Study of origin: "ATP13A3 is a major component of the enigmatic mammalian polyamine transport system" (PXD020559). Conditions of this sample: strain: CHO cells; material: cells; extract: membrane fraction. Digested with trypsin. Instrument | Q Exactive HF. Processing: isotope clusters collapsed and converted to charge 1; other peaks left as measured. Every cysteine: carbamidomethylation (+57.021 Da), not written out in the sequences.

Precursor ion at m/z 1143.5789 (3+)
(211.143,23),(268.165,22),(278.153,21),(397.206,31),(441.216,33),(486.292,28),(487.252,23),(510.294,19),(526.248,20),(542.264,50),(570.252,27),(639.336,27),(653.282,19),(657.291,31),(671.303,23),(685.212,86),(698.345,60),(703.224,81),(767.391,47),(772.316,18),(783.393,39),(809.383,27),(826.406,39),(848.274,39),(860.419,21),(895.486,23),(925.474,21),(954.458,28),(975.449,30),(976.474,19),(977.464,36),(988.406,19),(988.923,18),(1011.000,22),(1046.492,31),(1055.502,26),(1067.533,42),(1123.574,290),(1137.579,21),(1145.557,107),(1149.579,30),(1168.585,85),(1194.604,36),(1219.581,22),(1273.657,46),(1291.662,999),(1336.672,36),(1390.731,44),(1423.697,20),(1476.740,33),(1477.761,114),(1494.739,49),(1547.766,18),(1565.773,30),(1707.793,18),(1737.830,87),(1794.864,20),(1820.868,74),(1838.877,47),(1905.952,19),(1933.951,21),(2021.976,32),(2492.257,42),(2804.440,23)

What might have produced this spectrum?
1) LPVAEEQKGDTPASAAGDTLSVPAPTVQHEDAVK (near certain)

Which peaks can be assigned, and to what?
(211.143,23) b2,(268.165,22) int. PVA,(278.153,21) unassigned,(397.206,31) int. PVAE,(441.216,33) unassigned,(486.292,28) unassigned,(487.252,23) unassigned,(510.294,19) b5,(526.248,20) int. PVAEE,(542.264,50) unassigned,(570.252,27) unassigned,(639.336,27) b6,(653.282,19) unassigned,(657.291,31) unassigned,(671.303,23) unassigned,(685.212,86) unassigned,(698.345,60) y6,(703.224,81) unassigned,(767.391,47) b7,(772.316,18) unassigned,(783.393,39) b16++,(809.383,27) y7-NH3,(826.406,39) y7,(848.274,39) unassigned,(860.419,21) b18-H2O++,(895.486,23) b8,(925.474,21) y8,(954.458,28) unassigned,(975.449,30) unassigned,(976.474,19) b20++,(977.464,36) unassigned,(988.406,19) unassigned,(988.923,18) unassigned,(1011.000,22) b21-H2O++,(1046.492,31) unassigned,(1055.502,26) unassigned,(1067.533,42) b10,(1123.574,290) y10,(1137.579,21) precursor-H2O+++,(1145.557,107) unassigned,(1149.579,30) unassigned,(1168.585,85) b11,(1194.604,36) y11,(1219.581,22) unassigned,(1273.657,46) y12-H2O,(1291.662,999) y12,(1336.672,36) b13,(1390.731,44) y13,(1423.697,20) b14,(1476.740,33) b15-H2O,(1477.761,114) y14,(1494.739,49) b15,(1547.766,18) b16-H2O,(1565.773,30) b16,(1707.793,18) unassigned,(1737.830,87) b18,(1794.864,20) unassigned,(1820.868,74) b19-H2O,(1838.877,47) b19,(1905.952,19) unassigned,(1933.951,21) b20-H2O,(2021.976,32) b21-NH3,(2492.257,42) unassigned,(2804.440,23) unassigned

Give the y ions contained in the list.
y6, y7, y8, y10, y11, y12, y13 and y14.

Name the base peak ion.
m/z: 1291.662 | Ion: y12 | Description: the last 12 residues (PAPTVQHEDAVK), charge 1+

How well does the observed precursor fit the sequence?
We calculate m/z 1143.5775, so the error is +1.2 ppm.

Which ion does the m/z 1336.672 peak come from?
That peak, m/z 1336.672, is b13: the first 13 residues (LPVAEEQKGDTPA), charge 1+.